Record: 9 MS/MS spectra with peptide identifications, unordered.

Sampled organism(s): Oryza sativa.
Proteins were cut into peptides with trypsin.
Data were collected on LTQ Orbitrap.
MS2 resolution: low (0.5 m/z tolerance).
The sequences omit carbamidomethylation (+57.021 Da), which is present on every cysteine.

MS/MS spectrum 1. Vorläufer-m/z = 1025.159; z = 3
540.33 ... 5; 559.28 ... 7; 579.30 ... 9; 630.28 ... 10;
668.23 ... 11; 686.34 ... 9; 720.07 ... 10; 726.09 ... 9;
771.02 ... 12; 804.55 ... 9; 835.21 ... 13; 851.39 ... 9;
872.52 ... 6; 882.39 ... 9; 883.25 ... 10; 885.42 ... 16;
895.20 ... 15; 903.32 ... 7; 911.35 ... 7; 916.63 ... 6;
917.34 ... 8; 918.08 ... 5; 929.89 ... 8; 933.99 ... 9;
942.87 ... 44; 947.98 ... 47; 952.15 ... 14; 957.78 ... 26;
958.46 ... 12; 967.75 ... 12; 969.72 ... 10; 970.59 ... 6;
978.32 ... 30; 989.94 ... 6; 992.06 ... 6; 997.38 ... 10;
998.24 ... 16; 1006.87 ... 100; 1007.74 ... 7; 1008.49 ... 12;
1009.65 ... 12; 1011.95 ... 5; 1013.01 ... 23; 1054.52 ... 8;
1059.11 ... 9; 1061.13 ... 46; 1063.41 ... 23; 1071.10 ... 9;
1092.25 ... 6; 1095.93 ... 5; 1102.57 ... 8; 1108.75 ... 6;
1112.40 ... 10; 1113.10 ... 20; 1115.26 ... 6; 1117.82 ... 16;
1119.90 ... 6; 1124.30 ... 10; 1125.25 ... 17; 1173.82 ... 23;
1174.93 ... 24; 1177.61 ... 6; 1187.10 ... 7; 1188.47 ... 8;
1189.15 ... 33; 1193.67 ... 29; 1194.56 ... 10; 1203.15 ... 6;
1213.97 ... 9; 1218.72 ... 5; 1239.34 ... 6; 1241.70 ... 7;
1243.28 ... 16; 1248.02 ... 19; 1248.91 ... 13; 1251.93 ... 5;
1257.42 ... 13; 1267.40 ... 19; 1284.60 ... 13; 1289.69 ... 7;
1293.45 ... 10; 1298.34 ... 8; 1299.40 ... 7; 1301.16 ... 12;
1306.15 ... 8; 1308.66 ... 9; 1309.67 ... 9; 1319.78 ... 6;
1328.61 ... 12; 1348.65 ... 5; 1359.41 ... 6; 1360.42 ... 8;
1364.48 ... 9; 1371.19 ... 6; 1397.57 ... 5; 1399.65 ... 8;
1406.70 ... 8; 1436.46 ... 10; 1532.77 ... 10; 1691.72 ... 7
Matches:
1. [Acetyl]-ATLNMFDILGADDNDDPSQLLAAAAAAAQK, probability 0.90
Molecular formula: C131H209N35O48S | Calculated monoisotopic mass: 3072.4710 Da | Organism: Oryza sativa
Marked peaks:
* 998.24 = y11
* 771.02 = y16^2+
* 942.87 = y19^2+ +DDN
* 978.32 = y20^2+ +A
* 1006.87 = y21^2+ +G
* 1063.41 = y22^2+ +L
* 1119.90 = y23^2+ +I
* 720.07 = b6
* 835.21 = b7 +D
* 947.98 = b8 +I
* 1061.13 = b9 +L
* 1189.15 = b11 +GA
* 882.39 = b16^2+
* 1319.78 = b26-H2O^2+
* 885.42 = y18^2+ or y10
* 1293.45 = b25^2+ or y14-NH3
* 1364.48 = b27^2+ or y27-H2O^2+

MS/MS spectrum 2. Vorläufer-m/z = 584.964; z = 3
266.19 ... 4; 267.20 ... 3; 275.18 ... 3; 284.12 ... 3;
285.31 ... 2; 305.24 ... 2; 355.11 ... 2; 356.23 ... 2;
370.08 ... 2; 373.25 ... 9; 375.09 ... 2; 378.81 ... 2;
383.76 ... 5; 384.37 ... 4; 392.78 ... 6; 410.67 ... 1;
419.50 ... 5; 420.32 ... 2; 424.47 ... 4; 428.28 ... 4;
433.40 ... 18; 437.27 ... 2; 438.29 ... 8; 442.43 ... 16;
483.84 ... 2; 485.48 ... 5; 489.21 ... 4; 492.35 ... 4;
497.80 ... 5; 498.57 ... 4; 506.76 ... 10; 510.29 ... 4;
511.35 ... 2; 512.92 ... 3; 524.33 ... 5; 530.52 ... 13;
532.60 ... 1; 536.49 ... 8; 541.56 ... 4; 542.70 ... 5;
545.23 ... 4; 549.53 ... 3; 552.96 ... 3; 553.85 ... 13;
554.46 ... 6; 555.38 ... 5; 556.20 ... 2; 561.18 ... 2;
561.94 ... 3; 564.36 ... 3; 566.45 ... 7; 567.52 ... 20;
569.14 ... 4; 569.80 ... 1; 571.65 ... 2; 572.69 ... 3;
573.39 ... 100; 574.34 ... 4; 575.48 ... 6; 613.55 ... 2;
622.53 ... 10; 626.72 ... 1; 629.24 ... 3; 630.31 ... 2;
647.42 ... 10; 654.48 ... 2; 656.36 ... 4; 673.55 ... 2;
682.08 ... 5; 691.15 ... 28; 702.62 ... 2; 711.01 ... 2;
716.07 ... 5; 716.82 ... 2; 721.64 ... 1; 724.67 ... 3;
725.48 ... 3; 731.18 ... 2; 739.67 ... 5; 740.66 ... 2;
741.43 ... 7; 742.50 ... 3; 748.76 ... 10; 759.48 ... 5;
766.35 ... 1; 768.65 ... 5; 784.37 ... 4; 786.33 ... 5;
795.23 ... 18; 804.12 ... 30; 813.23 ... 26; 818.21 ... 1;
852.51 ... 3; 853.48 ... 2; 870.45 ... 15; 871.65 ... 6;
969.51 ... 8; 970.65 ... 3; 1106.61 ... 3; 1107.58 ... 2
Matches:
1. KEDHHHVESVLHSAK, probability 0.99
Molecular formula: C75H117N25O24 | Calculated monoisotopic mass: 1751.8703 Da | Organism: Oryza sativa
Marked peaks:
* 741.43 = y7
* 870.45 = y8 +E
* 969.51 = y9 +V
* 485.48 = y9^2+
* 1106.61 = y10 +H
* 553.85 = y10^2+
* 622.53 = y11^2+ +H
* 691.15 = y12^2+ +H
* 748.76 = y13^2+ +D
* 813.23 = y14^2+ +E
* 373.25 = b3 +KED
* 510.29 = b4 +H
* 647.42 = b5 +H
* 784.37 = b6 +H
* 506.76 = b8^2+ +VE
* 438.29 = b11^3+ +SVL
* 804.12 = b14^2+ +HSA
* 433.40 = b7-H2O^2+
* 442.43 = b7^2+ or y4
* 742.50 = y7 13C
* 871.65 = y8 13C
* 970.65 = y9 13C
* 1107.58 = y10 13C

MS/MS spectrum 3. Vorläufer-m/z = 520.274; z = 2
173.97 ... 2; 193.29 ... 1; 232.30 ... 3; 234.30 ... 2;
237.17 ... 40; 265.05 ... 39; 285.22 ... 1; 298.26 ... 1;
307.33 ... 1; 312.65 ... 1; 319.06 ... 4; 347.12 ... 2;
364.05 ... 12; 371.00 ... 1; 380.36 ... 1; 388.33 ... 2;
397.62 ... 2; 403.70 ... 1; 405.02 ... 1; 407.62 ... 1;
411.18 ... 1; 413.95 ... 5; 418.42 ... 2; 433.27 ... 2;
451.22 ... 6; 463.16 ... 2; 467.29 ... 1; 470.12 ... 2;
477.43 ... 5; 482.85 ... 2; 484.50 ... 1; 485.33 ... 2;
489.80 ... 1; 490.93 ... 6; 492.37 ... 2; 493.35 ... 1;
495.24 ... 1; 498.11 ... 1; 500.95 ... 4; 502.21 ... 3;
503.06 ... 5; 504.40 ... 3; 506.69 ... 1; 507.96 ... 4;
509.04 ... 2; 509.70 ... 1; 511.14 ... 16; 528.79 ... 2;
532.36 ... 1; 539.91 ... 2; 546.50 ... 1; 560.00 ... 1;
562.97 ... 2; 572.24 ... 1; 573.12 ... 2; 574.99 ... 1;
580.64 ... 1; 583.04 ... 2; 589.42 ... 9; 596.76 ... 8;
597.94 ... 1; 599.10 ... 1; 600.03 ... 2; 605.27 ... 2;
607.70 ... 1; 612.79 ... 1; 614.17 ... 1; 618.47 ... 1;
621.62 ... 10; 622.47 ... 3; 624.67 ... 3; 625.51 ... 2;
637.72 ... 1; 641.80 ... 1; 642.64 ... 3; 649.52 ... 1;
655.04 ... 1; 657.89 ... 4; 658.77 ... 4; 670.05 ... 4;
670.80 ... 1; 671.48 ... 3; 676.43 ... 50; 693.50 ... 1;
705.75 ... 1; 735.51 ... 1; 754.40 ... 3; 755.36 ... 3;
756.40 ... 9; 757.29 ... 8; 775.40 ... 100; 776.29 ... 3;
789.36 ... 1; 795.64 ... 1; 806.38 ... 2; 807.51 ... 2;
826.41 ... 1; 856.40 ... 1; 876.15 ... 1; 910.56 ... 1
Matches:
1. TYVSGNAISK, probability 0.99
Molecular formula: C45H74N12O16 | Calculated monoisotopic mass: 1038.5346 Da
Marked peaks:
* 234.30 = y2 +SK
* 347.12 = y3 +I
* 589.42 = y6 +GNA
* 676.43 = y7 +S
* 775.40 = y8 +V
* 388.33 = y8^2+
* 265.05 = b2 +TY
* 364.05 = b3 +V
* 451.22 = b4 +S
* 806.38 = b8
* 237.17 = a2
* 511.14 = precursor-H2O^2+
* 776.29 = y8 13C

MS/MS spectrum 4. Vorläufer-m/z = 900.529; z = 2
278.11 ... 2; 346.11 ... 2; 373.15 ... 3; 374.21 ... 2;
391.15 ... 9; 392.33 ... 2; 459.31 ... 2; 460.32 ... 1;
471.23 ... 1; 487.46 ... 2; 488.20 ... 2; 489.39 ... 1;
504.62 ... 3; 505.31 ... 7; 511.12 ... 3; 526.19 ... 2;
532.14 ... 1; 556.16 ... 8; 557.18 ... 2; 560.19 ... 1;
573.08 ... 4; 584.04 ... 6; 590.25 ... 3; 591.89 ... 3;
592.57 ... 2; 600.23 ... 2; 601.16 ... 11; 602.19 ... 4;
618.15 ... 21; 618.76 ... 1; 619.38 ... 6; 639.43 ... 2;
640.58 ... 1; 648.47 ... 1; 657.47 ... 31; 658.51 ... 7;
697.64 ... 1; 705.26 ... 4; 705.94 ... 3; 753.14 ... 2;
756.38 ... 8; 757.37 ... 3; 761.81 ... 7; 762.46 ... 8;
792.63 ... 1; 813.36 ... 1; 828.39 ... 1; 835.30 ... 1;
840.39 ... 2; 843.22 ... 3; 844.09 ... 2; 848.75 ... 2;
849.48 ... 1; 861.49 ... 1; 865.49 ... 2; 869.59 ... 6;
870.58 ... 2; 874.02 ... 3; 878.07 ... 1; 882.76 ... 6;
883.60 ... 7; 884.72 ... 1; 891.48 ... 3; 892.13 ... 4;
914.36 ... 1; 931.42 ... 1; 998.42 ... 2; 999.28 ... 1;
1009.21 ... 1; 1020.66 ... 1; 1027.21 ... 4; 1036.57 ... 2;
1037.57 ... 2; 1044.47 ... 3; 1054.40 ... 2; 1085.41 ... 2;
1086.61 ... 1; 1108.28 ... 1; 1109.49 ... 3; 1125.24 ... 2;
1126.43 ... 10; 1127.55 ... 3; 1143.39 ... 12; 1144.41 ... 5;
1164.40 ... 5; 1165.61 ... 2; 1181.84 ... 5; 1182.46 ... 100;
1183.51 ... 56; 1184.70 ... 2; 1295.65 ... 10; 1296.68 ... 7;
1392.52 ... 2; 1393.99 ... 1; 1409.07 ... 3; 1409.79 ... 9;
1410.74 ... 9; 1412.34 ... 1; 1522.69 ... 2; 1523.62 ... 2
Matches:
1. NYLNLPSEIVPATLKK, probability 0.99
Molecular formula: C83H138N20O24 | Calculated monoisotopic mass: 1799.0193 Da | Organism: Oryza sativa
Marked peaks:
* 657.47 = y6
* 756.38 = y7 +V
* 869.59 = y8 +I
* 1182.46 = y11 +PSE
* 591.89 = y11^2+
* 1295.65 = y12 +L
* 1409.79 = y13 +N
* 762.46 = y14^2+ +L
* 278.11 = b2 +NY
* 391.15 = b3 +L
* 505.31 = b4 +N
* 618.15 = b5 +L
* 1044.47 = b9
* 1143.39 = b10 +V
* 373.15 = b3-H2O
* 488.20 = b4-NH3
* 601.16 = b5-NH3
* 1126.43 = b10-NH3
* 590.25 = a5
* 891.48 = precursor-H2O^2+
* 392.33 = b3 13C
* 602.19 = b5-NH3 13C
* 658.51 = y6 13C
* 757.37 = y7 13C
* 870.58 = y8 13C
* 1127.55 = b10-NH3 13C
* 1144.41 = b10 13C
* 1183.51 = y11 13C
* 1296.68 = y12 13C
* 1410.74 = y13 13C

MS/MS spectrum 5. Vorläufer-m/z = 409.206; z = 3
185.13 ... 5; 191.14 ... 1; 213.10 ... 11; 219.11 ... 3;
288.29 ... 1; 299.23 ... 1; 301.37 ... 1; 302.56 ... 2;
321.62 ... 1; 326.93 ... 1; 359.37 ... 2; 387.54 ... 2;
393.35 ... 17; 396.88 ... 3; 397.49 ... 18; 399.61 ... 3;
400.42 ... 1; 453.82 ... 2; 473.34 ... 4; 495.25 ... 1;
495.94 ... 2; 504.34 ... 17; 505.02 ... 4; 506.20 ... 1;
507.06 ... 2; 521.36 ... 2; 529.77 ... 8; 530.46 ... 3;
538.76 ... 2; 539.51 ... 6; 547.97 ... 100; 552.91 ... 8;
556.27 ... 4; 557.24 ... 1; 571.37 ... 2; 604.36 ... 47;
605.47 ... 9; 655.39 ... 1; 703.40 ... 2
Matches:
1. MSTNHVYVFK, probability 0.99
Molecular formula: C56H84N14O15S | Calculated monoisotopic mass: 1224.5961 Da
Marked peaks:
* 393.35 = y3 +VFK
* 556.27 = y4 +Y
* 396.88 = y6^2+ +HV
* 504.34 = y8^2+ +TN
* 547.97 = y9^2+ +S
* 219.11 = b2 +MS
* 538.76 = y9-H2O^2+
* 557.24 = y4 13C

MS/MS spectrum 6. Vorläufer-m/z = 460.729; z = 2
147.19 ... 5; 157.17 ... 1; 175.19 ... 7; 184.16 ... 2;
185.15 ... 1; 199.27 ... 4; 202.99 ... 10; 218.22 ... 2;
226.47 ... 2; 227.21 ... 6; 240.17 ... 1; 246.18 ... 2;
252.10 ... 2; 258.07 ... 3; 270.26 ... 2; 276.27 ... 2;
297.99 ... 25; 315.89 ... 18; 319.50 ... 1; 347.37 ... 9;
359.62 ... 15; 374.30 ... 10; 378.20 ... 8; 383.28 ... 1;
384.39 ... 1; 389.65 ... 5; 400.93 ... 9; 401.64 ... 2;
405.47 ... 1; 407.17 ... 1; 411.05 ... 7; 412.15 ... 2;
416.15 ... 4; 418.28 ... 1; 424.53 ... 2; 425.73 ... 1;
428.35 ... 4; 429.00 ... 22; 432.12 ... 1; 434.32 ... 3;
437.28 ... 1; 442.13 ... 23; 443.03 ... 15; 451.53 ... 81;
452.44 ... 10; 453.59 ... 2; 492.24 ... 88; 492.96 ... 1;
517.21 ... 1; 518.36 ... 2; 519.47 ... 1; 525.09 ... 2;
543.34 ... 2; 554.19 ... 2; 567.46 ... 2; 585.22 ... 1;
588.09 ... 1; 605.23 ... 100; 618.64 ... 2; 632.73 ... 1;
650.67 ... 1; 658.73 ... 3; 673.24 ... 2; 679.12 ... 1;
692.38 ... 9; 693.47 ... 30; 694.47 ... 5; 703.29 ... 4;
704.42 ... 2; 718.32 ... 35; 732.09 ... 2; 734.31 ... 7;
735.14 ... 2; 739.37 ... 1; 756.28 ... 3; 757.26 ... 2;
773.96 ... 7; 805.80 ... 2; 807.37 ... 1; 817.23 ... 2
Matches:
1. DSLINCAK, probability 0.99
Molecular formula: C37H65N11O14S | Calculated monoisotopic mass: 919.4433 Da | Organism: Oryza sativa
Marked peaks:
* 147.19 = y1 +K
* 378.20 = y3 +CA
* 492.24 = y4 +N
* 605.23 = y5 +I
* 718.32 = y6 +L
* 359.62 = y6^2+
* 202.99 = b2 +DS
* 315.89 = b3 +L
* 429.00 = b4 +I
* 703.29 = b6 +NC
* 297.99 = b3-H2O
* 411.05 = b4-H2O
* 756.28 = b7-H2O
* 175.19 = a2
* 451.53 = precursor-H2O^2+
* 412.15 = b4-H2O 13C
* 704.42 = b6 13C

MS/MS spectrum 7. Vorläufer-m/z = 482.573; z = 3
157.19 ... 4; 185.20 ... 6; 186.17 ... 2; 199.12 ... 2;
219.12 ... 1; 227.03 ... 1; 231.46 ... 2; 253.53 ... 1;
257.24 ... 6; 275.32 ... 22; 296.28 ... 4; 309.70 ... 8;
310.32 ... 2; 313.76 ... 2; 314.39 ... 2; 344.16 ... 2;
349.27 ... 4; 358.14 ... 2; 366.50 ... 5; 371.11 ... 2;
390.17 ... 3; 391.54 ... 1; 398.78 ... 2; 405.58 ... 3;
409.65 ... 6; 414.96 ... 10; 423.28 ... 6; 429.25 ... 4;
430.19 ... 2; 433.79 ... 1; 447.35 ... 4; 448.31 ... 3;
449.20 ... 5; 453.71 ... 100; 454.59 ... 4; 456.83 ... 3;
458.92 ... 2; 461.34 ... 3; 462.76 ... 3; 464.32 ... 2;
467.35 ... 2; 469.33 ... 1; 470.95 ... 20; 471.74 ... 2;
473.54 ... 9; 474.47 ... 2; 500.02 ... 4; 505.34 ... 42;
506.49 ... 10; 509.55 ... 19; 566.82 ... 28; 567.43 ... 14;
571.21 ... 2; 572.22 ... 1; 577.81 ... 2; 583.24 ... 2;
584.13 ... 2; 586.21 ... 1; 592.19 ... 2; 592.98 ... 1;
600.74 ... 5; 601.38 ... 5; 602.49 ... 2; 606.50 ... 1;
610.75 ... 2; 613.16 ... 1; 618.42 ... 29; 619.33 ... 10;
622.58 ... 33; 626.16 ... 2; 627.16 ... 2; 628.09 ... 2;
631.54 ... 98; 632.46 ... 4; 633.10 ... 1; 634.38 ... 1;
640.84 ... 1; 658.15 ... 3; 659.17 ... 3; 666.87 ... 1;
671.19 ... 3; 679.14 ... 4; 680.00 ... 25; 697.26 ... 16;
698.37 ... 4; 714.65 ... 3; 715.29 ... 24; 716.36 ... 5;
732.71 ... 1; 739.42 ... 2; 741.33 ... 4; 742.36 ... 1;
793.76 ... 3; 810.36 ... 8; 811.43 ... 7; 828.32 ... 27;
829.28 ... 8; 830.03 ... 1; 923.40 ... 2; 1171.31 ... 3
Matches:
1. SPEDATNLIDDKK, probability 0.99
Molecular formula: C60H100N16O25 | Calculated monoisotopic mass: 1444.7046 Da
Marked peaks:
* 275.32 = y2 +KK
* 505.34 = y4 +DD
* 618.42 = y5 +I
* 309.70 = y5^2+
* 366.50 = y6^2+ +L
* 423.28 = y7^2+ +N
* 473.54 = y8^2+ +T
* 509.55 = y9^2+ +A
* 566.82 = y10^2+ +D
* 631.54 = y11^2+ +E
* 680.00 = y12^2+ +P
* 453.71 = y12^3+
* 185.20 = b2 +SP
* 429.25 = b4 +ED
* 715.29 = b7 +ATN
* 828.32 = b8 +L
* 257.24 = y2-H2O
* 622.58 = y11-H2O^2+
* 296.28 = b3-H2O
* 697.26 = b7-H2O
* 157.19 = a2
* 414.96 = b8^2+ or y7-NH3^2+
* 506.49 = y4 13C
* 619.33 = y5 13C
* 716.36 = b7 13C
* 829.28 = b8 13C

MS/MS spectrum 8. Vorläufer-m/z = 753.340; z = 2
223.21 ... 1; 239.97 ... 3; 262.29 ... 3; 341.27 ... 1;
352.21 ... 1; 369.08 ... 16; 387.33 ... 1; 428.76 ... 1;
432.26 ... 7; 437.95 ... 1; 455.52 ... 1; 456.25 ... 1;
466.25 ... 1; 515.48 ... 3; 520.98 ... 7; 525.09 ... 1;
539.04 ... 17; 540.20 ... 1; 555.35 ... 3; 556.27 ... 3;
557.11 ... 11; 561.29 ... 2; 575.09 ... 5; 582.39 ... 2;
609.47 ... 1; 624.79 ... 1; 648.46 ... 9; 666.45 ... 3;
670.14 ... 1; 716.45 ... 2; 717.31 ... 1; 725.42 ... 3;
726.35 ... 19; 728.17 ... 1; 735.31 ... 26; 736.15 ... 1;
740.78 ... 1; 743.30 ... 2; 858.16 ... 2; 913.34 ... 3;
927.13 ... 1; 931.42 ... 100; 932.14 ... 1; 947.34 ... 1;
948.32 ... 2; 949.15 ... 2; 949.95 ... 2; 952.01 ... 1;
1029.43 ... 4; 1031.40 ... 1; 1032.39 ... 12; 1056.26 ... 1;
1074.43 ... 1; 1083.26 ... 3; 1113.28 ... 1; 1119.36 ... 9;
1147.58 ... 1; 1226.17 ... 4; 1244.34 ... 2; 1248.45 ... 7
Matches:
1. EQESTPADSEGLSR, probability 0.99
Molecular formula: C59H96N18O28 | Calculated monoisotopic mass: 1504.6641 Da | Organism: Oryza sativa
Marked peaks:
* 262.29 = y2 +SR
* 432.26 = y4 +GL
* 561.29 = y5 +E
* 648.46 = y6 +S
* 931.42 = y9 +PAD
* 1032.39 = y10 +T
* 1119.36 = y11 +S
* 1248.45 = y12 +E
* 575.09 = b5
* 913.34 = y9-H2O
* 239.97 = b2-H2O
* 369.08 = b3-H2O
* 557.11 = b5-H2O
* 725.42 = b7-H2O
* 726.35 = b7-NH3

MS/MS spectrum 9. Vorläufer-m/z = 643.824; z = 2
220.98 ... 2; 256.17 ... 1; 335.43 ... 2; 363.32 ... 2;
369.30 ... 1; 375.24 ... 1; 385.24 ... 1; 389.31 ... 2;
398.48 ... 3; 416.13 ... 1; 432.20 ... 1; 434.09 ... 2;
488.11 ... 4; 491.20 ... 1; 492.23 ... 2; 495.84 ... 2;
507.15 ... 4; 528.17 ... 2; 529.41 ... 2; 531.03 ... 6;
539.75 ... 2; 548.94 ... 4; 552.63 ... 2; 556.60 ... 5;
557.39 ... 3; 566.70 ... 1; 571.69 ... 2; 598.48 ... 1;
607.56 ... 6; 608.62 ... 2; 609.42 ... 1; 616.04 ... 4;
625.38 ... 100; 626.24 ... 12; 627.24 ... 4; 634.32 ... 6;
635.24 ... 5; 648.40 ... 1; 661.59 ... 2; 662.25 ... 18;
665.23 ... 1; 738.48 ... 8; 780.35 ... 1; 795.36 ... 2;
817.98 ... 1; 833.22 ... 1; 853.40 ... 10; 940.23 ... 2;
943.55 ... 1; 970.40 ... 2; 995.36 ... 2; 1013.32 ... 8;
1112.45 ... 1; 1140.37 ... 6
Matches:
1. SSVCDIPPNGLK, probability 0.99
Molecular formula: C54H91N15O19S | Calculated monoisotopic mass: 1285.6336 Da
Marked peaks:
* 625.38 = y6
* 738.48 = y7 +I
* 853.40 = y8 +D
* 1013.32 = y9 +C
* 507.15 = y9^2+
* 556.60 = y10^2+ +V
* 434.09 = b4
* 548.94 = b5 +D
* 662.25 = b6 +I
* 1140.37 = b11
* 531.03 = b5-H2O
* 634.32 = a6
* 626.24 = y6 13C